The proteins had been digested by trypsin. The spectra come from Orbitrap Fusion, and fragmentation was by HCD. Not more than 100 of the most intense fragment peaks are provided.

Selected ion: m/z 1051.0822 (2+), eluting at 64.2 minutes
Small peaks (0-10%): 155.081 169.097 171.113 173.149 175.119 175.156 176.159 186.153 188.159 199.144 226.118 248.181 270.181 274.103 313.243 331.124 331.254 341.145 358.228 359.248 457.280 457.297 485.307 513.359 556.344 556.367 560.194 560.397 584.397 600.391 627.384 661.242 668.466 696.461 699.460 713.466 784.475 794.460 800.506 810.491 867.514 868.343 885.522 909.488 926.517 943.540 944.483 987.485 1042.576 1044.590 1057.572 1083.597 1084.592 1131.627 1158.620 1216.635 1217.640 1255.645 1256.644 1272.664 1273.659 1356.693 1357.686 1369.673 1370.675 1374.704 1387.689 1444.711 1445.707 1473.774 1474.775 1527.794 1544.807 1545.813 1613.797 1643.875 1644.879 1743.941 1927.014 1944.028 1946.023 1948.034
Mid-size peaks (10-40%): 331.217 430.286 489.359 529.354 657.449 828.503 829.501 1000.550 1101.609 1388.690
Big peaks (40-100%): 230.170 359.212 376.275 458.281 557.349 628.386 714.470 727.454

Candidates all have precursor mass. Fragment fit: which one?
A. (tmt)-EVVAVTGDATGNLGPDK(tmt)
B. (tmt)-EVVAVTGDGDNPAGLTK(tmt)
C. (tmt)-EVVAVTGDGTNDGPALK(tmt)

The peptide is (tmt)-EVVAVTGDGTNDGPALK(tmt) (C).

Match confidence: very high
Assigned peaks:
int GP: 155.08
int PA: 169.10
int VA: 171.11
int VV: 199.14
int GPA: 226.12
cleaved tag: 230.17
int VVA: 270.18
int TGD: 274.10
int TND: 331.12
a1: 331.22
int DGPA: 341.15
b1: 359.21
y1-NH3: 359.25
y1: 376.28
a2: 430.29
b2: 458.28
y2: 489.36
a3: 529.35
b3: 557.35
y3: 560.40
a4: 600.39
b4: 628.39
y4: 657.45
a5: 699.46
y5: 714.47
b5: 727.45
a6: 800.51
b6-H2O: 810.49
b6: 828.50
y6: 829.50
b7-H2O: 867.51
b7: 885.52
y7-NH3: 926.52
y7: 943.54
b8: 1000.55
y8: 1044.59
b9: 1057.57
y9-H2O: 1083.60
y9-NH3: 1084.59
y9: 1101.61
b10: 1158.62
y10: 1216.64
y10 iso1: 1217.64
b11-NH3: 1255.65
b11-NH3 iso1: 1256.64
b11: 1272.66
y11: 1273.66
y12-H2O: 1356.69
y12-NH3: 1357.69
b12-H2O: 1369.67
b12-H2O iso1: 1370.68
y12: 1374.70
b12: 1387.69
b12 iso1: 1388.69
b13: 1444.71
b13 iso1: 1445.71
y13: 1473.77
y13 iso1: 1474.78
y14-NH3: 1527.79
y14: 1544.81
y14 iso1: 1545.81
y15: 1643.88